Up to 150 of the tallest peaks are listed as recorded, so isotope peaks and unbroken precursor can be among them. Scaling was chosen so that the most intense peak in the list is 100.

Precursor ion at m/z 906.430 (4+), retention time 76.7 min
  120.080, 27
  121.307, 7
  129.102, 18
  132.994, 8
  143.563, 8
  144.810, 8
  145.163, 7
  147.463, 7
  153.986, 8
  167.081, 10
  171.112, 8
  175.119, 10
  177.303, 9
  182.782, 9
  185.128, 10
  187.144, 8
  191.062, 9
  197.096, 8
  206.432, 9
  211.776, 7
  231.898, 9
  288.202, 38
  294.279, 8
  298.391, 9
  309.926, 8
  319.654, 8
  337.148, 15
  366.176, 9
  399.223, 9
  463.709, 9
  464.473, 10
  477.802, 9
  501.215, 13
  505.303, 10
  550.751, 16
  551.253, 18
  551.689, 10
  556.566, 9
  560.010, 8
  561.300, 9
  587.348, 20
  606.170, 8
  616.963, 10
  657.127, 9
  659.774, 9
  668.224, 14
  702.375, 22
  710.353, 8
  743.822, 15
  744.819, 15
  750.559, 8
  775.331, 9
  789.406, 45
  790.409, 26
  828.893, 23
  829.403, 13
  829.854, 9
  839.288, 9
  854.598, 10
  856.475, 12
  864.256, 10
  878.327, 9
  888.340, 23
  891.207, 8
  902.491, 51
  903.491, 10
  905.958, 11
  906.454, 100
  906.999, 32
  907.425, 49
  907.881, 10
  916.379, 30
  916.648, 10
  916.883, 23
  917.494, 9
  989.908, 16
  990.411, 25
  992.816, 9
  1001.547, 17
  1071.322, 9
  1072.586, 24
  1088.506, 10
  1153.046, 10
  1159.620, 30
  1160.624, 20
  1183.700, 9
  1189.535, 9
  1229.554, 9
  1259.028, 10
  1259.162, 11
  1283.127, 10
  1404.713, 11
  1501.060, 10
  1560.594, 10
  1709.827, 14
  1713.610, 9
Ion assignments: 175.119 y1 +R | 288.202 y2 +L | 587.348 y5 +LAD | 702.375 y6 +D | 789.406 y7 +S | 902.491 y8 +L | 1001.547 y9 +V | 1072.586 y10 +A | 1159.620 y11 +S | 366.176 b3 +DLH | 743.822 b13^2+ | 916.379 b16^2+ +ESE | 989.908 b17^2+ +F | 120.080 immonium F | 790.409 y7 isotope | 903.491 y8 isotope | 916.883 b16^2+ isotope | 990.411 b17^2+ isotope | 1160.624 y11 isotope
Match: DLHC[+57.0215]SKDSTLAEEESEFPSTSISAVLSDLADLR (90%)
Bond coverage: 13 of 32
Protein: Ubiquitin carboxyl-terminal hydrolase 34 (USP34, Q70CQ2)
Protein positions: 3452-3484
Species: Homo sapiens
Residues whose order the peaks leave open: D1-H3, C4-E13, E14-E16, P18-I22, L29-D31

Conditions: The sample derives from Homo sapiens. Experimental condition: clinical group: histologically normal; time: fetal; material: testis; extract: basic reversed-phase peptide fractionation; method: basic reversed-phase fractionation, LTQ Orbitrap Elite; fraction: 10. The peptides result from digestion with trypsin. Fragmentation | HCD.